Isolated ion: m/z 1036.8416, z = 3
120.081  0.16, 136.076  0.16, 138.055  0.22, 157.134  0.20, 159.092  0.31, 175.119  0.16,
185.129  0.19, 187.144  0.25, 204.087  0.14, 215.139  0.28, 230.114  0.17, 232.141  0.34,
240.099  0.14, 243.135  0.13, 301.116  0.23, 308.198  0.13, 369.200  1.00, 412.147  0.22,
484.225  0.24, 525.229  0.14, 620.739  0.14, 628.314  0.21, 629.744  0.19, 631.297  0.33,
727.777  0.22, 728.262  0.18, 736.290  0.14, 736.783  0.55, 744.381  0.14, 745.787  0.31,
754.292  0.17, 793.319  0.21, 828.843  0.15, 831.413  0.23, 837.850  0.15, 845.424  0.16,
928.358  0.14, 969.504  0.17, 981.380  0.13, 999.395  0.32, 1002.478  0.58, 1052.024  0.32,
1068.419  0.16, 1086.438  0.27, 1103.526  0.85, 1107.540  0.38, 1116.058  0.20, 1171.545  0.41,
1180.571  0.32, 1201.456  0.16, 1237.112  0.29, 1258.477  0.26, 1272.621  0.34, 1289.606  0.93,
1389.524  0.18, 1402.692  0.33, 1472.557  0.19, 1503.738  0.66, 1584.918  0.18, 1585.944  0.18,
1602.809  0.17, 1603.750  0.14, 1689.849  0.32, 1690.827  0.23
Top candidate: LPM[Oxidation]AAQPC[Carbamidomethyl]TGQPPIWAFDSTAGLC[Carbamidomethyl]VLYK - 60%; else other - 40%
Measured neutral mass: 3107.503 Da
Explained peaks:
ion	m/z
b11	1171.545
Imm-W	159.092
b6	628.314
y17^2+	969.504
Imm-F	120.081
Imm-Y	136.076

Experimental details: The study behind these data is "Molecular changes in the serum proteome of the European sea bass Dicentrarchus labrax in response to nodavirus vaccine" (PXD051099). This sample is of Dicentrarchus labrax origin. Experimental condition: material: blood serum. Proteins were digested with trypsin. Source instrument: Orbitrap Exploris 480.